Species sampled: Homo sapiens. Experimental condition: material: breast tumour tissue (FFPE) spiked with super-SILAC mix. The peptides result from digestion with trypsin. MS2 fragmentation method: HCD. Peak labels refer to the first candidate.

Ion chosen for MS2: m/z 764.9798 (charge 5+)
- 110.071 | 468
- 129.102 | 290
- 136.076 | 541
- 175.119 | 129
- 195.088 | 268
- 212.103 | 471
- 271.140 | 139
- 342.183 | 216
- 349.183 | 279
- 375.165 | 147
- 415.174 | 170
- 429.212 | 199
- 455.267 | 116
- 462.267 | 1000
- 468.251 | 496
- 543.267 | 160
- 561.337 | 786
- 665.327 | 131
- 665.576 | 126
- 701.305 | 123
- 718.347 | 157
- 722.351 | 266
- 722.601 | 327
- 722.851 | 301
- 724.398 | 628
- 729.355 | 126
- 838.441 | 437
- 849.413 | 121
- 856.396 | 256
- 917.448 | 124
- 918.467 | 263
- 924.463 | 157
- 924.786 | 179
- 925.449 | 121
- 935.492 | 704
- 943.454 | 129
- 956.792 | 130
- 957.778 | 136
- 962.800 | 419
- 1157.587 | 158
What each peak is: y1+ +R = 175.119; y3+ +SS = 349.183; y4+ +L = 462.267; y5+ +V = 561.337; y6+ +Y = 724.398; y7+ +N = 838.441; y8+ +P = 935.492; y8++ = 468.251; b2+ +HG = 195.088; b4+ +GY = 415.174; b5+ +K = 543.267; b8+ +PTD = 856.396; b19+++ = 729.355; b20++ +K = 1157.587; b25+++ = 924.463; b26+++ +D = 962.800; y8-NH3+ = 918.467; internal PN = 212.103; internal PNY = 375.165; immonium H = 110.071; immonium Y = 136.076
Call: HGGYKPTDKHKTDLNHENLKGGDDLDPNYVLSSR [strong, 90%]
Calculated monoisotopic mass: 3819.8565 Da
Share of listed intensity explained: 71%
Bonds covered: 14 of 33
Protein's organism: Homo sapiens